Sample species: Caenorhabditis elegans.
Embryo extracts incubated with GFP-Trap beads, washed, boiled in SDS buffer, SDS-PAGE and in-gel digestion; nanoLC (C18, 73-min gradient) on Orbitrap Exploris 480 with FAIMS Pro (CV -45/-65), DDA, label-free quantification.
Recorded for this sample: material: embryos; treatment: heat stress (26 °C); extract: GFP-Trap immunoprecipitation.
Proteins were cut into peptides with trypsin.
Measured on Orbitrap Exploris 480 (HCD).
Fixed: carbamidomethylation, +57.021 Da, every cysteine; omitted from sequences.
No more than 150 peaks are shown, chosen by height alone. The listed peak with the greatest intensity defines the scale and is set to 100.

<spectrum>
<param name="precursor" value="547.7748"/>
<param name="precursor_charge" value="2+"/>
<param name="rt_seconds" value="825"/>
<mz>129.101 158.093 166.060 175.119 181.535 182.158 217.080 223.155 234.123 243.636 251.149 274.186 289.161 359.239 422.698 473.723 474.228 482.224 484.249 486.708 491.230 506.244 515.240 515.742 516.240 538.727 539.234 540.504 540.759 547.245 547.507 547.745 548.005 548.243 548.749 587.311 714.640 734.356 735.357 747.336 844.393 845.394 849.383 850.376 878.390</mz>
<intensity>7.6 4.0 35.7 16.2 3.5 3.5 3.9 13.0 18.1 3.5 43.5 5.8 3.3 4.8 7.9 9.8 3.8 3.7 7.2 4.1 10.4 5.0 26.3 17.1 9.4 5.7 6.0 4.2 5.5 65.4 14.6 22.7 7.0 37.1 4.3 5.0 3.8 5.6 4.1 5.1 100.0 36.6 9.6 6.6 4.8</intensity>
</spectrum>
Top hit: IHPCSPEVR - 99%
PTMs: only the fixed ones | Monoisotopic mass: 1093.5339 Da | Precursor mass error: +1.1 ppm | Intensity explained: 40% | Cleavages seen: 6 of 8 | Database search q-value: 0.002 | Species: Caenorhabditis elegans | Order taken from the database: S5-E7
Identified fragments:
y7+: 844.39
b2+: 251.15
y7+ M+1: 845.39
y1+: 175.12
a2+: 223.16
y8++: 491.23
y7++: 422.70
y2+: 274.19
y6+: 747.34
y5+: 587.31
y1-NH3+: 158.09
y8-H2O++: 482.22